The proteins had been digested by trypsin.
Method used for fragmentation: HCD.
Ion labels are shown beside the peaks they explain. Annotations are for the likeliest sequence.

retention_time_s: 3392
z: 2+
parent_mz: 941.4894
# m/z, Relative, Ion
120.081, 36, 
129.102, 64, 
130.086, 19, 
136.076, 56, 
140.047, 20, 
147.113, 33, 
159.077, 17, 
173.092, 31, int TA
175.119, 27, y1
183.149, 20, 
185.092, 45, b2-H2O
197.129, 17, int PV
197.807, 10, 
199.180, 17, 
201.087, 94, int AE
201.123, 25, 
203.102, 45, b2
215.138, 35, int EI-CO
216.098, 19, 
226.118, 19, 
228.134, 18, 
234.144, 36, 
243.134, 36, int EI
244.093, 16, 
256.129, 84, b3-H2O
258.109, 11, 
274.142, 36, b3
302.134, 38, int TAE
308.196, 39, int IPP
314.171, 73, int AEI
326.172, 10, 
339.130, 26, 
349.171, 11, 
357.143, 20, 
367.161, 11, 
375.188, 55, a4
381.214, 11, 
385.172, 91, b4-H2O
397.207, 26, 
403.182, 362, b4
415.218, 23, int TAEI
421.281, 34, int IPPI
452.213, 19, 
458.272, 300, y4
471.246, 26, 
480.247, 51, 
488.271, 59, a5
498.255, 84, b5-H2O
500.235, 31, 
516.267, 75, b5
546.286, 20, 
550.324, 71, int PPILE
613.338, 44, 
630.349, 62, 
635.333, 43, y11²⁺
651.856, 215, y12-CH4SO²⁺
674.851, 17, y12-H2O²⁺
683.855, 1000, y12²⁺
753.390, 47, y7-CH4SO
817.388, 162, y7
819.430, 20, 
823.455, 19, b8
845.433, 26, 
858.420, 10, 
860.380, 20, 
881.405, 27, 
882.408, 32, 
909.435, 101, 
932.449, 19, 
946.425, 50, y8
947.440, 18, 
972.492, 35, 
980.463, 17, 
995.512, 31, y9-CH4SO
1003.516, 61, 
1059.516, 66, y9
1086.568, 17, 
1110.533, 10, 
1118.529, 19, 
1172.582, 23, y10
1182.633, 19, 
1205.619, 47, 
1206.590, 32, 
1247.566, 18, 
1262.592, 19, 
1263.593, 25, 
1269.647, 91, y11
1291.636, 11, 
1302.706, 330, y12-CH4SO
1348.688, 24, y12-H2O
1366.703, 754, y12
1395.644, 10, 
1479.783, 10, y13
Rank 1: TTAEIPPILEPM[Oxidation]DPVSR (prob. 0.99)
Chemical formula: C82H136N20O28S; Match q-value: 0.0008; Order not shown by the fragments: P11-D13, P14-S16